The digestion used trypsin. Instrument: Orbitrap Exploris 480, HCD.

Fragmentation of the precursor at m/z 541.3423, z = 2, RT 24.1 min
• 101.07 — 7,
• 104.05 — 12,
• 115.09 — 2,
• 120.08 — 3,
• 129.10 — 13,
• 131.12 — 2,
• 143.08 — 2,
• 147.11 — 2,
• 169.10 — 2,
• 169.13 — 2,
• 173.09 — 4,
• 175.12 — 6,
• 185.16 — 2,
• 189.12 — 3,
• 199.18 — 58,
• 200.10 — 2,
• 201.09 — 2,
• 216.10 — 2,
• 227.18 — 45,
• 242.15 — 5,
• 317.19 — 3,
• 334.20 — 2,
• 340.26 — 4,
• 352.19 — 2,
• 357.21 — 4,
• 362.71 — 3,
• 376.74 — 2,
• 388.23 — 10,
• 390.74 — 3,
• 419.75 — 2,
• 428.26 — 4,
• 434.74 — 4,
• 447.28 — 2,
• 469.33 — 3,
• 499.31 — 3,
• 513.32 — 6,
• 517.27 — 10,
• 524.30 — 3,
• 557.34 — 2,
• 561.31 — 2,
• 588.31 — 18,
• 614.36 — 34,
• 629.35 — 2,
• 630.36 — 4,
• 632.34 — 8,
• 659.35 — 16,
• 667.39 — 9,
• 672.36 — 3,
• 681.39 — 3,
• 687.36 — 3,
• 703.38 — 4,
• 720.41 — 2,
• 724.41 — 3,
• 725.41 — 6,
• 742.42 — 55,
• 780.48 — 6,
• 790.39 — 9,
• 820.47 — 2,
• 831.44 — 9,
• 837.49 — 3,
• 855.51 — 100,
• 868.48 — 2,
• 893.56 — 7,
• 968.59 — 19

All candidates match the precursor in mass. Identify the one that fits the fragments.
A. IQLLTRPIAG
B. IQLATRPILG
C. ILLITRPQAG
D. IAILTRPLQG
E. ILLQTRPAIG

E, that is, ILLQTRPAIG. Matched b and y ions: 5 for A, 7 for B, 6 for C, 1 for D and 12 for E.

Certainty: 99%
Peak assignments: 189.12 y2 +IG; 357.21 y4 +PA; 513.32 y5 +R; 614.36 y6 +T; 742.42 y7 +Q; 855.51 y8 +L; 428.26 y8^2; 968.59 y9 +L; 227.18 b2 +IL; 340.26 b3 +L; 893.56 b8; 447.28 b8^2; 242.15 y3-H2O; 724.41 y7-H2O; 362.71 y7-H2O^2; 837.49 y8-H2O; 419.75 y8-NH3^2; 199.18 a2; 169.10 internal-PA; 101.07 imm. Q